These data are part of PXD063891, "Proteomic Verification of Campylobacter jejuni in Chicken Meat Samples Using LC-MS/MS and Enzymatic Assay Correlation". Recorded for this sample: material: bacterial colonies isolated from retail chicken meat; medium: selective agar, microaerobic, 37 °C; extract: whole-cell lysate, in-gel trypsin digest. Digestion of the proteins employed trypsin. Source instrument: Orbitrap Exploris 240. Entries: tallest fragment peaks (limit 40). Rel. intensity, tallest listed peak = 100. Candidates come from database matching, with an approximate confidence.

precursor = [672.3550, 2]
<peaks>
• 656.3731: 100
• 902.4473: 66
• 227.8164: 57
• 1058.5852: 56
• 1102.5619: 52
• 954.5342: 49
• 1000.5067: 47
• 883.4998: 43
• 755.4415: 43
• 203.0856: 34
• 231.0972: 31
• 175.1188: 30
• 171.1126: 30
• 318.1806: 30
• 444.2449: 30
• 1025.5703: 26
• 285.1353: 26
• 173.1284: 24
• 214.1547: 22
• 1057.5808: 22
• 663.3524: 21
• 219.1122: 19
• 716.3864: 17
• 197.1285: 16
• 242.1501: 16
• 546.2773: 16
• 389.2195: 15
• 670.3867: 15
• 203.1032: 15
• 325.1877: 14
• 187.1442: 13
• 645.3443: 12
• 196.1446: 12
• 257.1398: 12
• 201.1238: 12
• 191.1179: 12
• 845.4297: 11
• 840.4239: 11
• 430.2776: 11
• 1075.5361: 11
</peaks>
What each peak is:
mz,ion
175.12,y1
546.28,y5
645.34,y6
716.39,y7
845.43,y8
902.45,y9
1102.56,y11
242.15,b2
325.19,b3-H2O
214.15,a2
663.35,p-H2O^2+
Peptide candidates:
1. QLTVGEAVWAGGR: almost certain
Elemental formula: C59H94N18O18
Theoretical neutral mass: 1342.6993 Da
Precursor error: -2.9 ppm
Backbone bonds with an ion: 7 of 12
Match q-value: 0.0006
Neutral mass: 1342.695 Da
Order taken from the database: Q1-L2, T3-V4, W9-G12
Likely interfering peptide: AVFAAQVPEAALR (2+, m/z 671.88): b2 171.11, b3 318.18, b4 389.22, y4 430.28, y6 656.37, y7 755.44, y8 883.50, y9 954.53, y10 1025.57